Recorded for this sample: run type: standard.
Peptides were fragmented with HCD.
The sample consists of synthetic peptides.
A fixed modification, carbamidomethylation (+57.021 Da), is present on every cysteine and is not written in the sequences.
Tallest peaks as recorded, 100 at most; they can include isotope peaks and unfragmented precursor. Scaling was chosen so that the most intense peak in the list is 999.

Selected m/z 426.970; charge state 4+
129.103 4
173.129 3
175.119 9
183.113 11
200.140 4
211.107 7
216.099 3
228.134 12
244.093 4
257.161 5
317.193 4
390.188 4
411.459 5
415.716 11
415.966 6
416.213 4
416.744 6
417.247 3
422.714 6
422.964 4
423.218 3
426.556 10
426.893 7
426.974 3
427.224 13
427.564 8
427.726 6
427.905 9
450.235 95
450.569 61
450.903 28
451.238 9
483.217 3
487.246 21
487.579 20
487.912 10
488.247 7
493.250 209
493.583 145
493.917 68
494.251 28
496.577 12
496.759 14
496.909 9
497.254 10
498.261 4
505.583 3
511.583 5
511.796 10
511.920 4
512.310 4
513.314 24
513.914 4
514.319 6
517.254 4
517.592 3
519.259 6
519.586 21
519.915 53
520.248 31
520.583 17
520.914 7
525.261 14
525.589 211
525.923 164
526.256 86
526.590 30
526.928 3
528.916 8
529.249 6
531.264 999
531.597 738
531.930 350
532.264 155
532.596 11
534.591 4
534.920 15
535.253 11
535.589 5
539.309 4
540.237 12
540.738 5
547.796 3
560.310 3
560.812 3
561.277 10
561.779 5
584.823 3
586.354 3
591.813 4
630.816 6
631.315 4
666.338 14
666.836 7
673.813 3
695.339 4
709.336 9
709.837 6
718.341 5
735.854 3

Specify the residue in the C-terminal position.
R = arginine.

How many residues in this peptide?
Residues: 14.

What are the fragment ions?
[(175.119, "y1 +R"), (317.193, "y3 +AA"), (513.314, "y5 +PV"), (257.161, "y5^2+"), (416.744, "y7^2+ +YR"), (496.759, "y8^2+ +C"), (561.277, "y9^2+ +E"), (450.235, "y11^3+ +AR"), (493.250, "y12^3+ +E"), (531.264, "y13^3+ +N"), (228.134, "b2 +IN"), (487.246, "b12^3+"), (630.816, "y10-NH3^2+"), (666.338, "y11-NH3^2+"), (211.107, "b2-NH3"), (200.140, "a2"), (422.714, "parent-NH3^4+"), (426.974, "parent^4+"), (216.099, "int(NE-CO)"), (244.093, "int(NE)"), (417.247, "y7^2+ isotope"), (422.964, "parent-NH3^4+ isotope"), (423.218, "parent-NH3^4+ 2nd isotope"), (450.569, "y11^3+ isotope"), (450.903, "y11^3+ 2nd isotope"), (451.238, "y11^3+ 3rd isotope"), (487.579, "b12^3+ isotope"), (487.912, "b12^3+ 2nd isotope"), (488.247, "b12^3+ 3rd isotope"), (493.583, "y12^3+ isotope"), (493.917, "y12^3+ 2nd isotope"), (494.251, "y12^3+ 3rd isotope"), (514.319, "y5 isotope"), (531.597, "y13^3+ isotope"), (531.930, "y13^3+ 2nd isotope"), (532.264, "y13^3+ 3rd isotope"), (561.779, "y9^2+ isotope"), (631.315, "y10-NH3^2+ isotope"), (666.836, "y11-NH3^2+ isotope")]

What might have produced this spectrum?
INEARECYRPVAAR
Confidence: 0.99
Other candidates: none found

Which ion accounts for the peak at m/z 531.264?
Ion y13^3+ is the peak at m/z 531.264: the last 13 residues (NEARECYRPVAAR), charge 3+.